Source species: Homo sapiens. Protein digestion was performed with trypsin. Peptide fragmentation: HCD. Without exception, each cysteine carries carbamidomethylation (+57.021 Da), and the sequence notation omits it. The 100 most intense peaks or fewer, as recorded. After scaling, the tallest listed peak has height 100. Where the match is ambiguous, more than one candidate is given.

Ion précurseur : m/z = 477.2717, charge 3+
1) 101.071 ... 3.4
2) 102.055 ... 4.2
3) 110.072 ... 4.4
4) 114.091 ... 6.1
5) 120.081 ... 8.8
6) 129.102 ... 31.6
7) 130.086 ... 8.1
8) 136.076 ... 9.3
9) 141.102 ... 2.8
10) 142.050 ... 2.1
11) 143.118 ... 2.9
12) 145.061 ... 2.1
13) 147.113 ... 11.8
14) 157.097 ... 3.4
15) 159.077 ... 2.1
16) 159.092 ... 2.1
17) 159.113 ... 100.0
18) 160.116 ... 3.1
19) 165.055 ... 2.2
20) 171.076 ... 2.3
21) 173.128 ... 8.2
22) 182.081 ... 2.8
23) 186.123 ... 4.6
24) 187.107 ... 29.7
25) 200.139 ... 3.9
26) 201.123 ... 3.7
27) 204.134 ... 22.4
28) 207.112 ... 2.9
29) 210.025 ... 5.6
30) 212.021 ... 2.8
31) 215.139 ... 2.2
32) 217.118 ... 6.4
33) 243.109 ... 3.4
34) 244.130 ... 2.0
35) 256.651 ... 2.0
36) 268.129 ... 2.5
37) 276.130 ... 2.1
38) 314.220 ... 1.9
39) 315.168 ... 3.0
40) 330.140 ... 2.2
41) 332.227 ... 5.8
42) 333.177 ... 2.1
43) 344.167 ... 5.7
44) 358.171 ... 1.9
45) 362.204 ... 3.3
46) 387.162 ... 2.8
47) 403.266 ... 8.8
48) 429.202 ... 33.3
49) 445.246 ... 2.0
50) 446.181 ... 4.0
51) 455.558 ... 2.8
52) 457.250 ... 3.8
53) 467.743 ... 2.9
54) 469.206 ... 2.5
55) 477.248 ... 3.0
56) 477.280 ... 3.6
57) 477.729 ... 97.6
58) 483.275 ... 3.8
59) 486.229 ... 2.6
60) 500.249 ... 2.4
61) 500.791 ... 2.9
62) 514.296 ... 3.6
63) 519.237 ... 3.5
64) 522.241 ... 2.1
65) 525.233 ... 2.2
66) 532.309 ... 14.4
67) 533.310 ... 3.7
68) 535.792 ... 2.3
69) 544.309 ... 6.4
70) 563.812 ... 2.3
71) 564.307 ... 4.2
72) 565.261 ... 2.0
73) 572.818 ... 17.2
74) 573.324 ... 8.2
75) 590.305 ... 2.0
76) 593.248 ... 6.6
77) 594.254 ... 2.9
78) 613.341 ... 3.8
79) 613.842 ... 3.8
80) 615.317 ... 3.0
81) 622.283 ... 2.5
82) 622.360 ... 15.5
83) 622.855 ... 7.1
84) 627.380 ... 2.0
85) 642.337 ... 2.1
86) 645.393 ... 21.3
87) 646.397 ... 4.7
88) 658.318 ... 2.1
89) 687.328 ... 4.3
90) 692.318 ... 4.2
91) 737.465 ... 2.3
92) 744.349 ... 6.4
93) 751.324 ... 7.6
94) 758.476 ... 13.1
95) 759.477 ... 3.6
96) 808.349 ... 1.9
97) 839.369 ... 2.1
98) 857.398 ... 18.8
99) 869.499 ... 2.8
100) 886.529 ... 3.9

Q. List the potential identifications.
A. SVVGSNQLIEAKGK [0.99]

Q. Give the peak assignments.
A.
- imm. Q, 101.071
- imm. E, 102.055
- y1-H2O+, 129.102
- y1-NH3+, 130.086
- int. GS, 145.061
- y1+, 147.113
- int. VG, 157.097
- a2+, 159.113
- a2+ isotope, 160.116
- y2-H2O+, 186.123
- b2+, 187.107
- int. AK, 200.139
- y2+, 204.134
- int. NQ, 243.109
- int. VGS, 244.130
- y3-H2O+, 314.220
- int. SNQ, 330.140
- y3+, 332.227
- int. VGSN, 358.171
- int. GSNQ, 387.162
- y4+, 403.266
- y9++, 500.791
- y5-H2O+, 514.296
- y5+, 532.309
- y5+ isotope, 533.310
- y10-NH3++, 535.792
- y10++, 544.309
- y11-H2O++, 563.812
- y11-NH3++, 564.307
- y11++, 572.818
- y11++ isotope, 573.324
- b12++, 613.842
- y6-H2O+, 627.380
- y6+, 645.393
- y6+ isotope, 646.397
- y7+, 758.476
- y7+ isotope, 759.477
- y8+, 886.529

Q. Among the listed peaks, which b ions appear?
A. b2 and b12.

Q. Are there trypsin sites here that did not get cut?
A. The enzyme failed to cut after K12, giving a count of 1.

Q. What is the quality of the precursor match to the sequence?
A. Theory gives m/z 477.2718; the error is then -0.3 ppm.

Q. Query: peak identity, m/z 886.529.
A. The peak at m/z 886.529 belongs to y8+, i.e. the last 8 residues (QLIEAKGK), charge 1+.